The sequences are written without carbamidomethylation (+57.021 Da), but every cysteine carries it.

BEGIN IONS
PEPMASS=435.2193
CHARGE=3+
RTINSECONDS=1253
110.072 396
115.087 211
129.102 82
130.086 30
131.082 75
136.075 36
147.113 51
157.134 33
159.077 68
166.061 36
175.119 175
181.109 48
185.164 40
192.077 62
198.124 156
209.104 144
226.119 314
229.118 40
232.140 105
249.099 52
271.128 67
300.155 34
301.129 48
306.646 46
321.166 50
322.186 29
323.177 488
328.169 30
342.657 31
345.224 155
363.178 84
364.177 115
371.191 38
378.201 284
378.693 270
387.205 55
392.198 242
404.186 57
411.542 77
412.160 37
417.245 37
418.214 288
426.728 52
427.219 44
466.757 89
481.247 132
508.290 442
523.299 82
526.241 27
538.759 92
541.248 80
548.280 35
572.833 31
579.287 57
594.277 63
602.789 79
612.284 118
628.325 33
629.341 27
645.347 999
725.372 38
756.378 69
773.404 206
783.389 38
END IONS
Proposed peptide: AHLDAAIAHNDR
Certainty: confident
Elemental formula: C54H86N20O18
Theoretical neutral mass: 1302.6429 Da
Precursor error: -5.2 ppm
Explained intensity: 19%
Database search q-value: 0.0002
From protein: Histidinol-phosphate aminotransferase (hisC, A0ABX6EKD6)
Order not fixed by the main ion series: D4-A6, N10-D11
Explained peaks:
m/z 175.119: y1
m/z 404.186: y3
m/z 541.248: y4
m/z 271.128: y4 2+
m/z 612.284: y5
m/z 306.646: y5 2+
m/z 725.372: y6
m/z 548.280: y10 2+
m/z 411.542: y11 3+
m/z 209.104: b2
m/z 322.186: b3
m/z 579.287: b6
m/z 594.277: y5-H2O
m/z 181.109: a2
m/z 110.072: imm. H

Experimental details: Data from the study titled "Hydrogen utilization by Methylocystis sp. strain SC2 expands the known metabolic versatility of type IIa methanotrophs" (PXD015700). Sample: Methylocystis hydrogenophila. Experimental condition: strain: SC2; material: cells. Enzyme: trypsin. Spectra from Q Exactive.